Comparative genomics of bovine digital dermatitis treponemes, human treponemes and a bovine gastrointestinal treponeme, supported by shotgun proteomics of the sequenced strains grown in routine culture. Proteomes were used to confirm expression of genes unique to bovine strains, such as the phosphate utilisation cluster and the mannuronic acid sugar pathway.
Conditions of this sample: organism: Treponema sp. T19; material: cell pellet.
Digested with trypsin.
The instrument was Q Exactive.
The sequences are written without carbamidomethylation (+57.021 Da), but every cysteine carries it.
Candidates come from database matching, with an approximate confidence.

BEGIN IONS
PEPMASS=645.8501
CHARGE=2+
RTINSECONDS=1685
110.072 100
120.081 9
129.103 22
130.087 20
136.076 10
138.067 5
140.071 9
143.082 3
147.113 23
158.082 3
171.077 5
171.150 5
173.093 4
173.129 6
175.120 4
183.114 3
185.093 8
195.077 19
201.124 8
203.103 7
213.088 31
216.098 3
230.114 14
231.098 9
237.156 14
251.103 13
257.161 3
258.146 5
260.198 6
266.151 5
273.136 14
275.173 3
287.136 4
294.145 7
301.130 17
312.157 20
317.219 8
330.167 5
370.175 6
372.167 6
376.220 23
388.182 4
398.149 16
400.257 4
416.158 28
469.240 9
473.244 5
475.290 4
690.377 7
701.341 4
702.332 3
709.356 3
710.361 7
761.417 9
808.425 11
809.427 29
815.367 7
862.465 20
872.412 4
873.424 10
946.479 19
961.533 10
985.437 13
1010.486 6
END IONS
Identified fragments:
ion	m/z
y1-H2O	129.103
y1-NH3	130.087
y1	147.113
a2	203.103
b2-H2O	213.088
b2	231.098
y2-H2O	257.161
y2-NH3	258.146
y2	275.173
TAN internal	287.136
b3-H2O	312.157
b3	330.167
y3	376.220
TANT internal	388.182
y4	475.290
y6	690.377
y7	761.417
y8	862.465
y9	961.533
Best match: ETVVTANTVTQK, 99%
Molecular formula: C54H95N15O21 | Explained intensity: 32% | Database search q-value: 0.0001 | Precursor neutral mass: 1289.686 Da | Order not shown by the fragments: E1-T2, N7-T8